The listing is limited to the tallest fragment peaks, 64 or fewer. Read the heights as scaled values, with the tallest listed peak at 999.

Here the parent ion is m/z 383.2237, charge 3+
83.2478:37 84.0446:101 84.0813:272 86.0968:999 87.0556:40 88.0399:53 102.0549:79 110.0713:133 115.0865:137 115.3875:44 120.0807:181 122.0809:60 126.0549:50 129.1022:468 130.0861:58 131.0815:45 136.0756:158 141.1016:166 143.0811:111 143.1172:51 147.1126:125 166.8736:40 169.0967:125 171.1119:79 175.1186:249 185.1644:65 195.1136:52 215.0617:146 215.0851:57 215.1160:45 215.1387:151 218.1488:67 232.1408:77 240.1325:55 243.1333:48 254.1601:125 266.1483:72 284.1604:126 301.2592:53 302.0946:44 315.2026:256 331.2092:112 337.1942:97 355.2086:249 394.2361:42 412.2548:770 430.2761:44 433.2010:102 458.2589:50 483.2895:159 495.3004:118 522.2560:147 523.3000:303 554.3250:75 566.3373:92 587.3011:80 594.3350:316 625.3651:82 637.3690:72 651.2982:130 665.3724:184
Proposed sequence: RPTPAAAAPPAK [near certain]
Chemical formula: C51H86N16O14; Monoisotopic mass: 1146.6509 Da; Error: -1.5 ppm; Intensity explained: 46%; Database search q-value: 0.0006; Protein match: Myb-like domain-containing protein (PANT1444_LOCUS1243, A0A7S0H9S8); Position in protein: 24-35; Observed mass: 1146.649 Da; Order not shown by the fragments: R1-P2, P4-A5
Ion assignments: 84.08 [imm K-NH3], 129.10 [y1-H2O], 130.09 [y1-NH3], 147.11 [y1], 218.15 [y2], 240.13 [internal-PAA], 254.16 [b2], 266.15 [internal-APP], 315.20 [y3], 337.19 [b3-H2O], 355.21 [b3], 412.25 [y4], 483.29 [y5], 495.30 [a5], 523.30 [b5], 554.33 [y6], 566.34 [a6], 594.34 [b6], 625.37 [y7], 665.37 [b7]

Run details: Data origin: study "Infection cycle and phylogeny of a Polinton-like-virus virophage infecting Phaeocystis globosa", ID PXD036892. Sample conditions: method: Q Exactive HF. The proteins were cleaved with trypsin. Fragmentation = HCD.